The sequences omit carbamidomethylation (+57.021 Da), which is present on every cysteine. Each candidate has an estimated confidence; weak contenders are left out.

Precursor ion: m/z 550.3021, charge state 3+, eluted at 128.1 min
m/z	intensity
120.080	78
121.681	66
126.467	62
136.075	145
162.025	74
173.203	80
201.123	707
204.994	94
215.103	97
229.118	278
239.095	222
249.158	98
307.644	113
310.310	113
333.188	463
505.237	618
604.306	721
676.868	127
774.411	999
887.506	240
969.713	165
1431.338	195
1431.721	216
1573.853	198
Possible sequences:
1) DIASVLYLGIVGDTGR (90%)
Elemental formula: C73H121N19O24
Calculated monoisotopic mass: 1647.8832 Da
Explained intensity: 64%
Bonds covered: 5 of 15
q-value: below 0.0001
Order taken from the database: D1-I2, A3-L8, G9-I10, G12-D13, T14-R16
Fragment matches: [(333.188, "y3+"), (505.237, "y5+"), (604.306, "y6+"), (774.411, "y8+"), (229.118, "b2+"), (201.123, "a2+"), (136.075, "Imm-Y")]

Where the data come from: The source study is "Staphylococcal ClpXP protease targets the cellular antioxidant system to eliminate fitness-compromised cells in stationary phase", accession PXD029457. The material is from Staphylococcus aureus. The sample was digested using trypsin. The instrument was Orbitrap Fusion Lumos.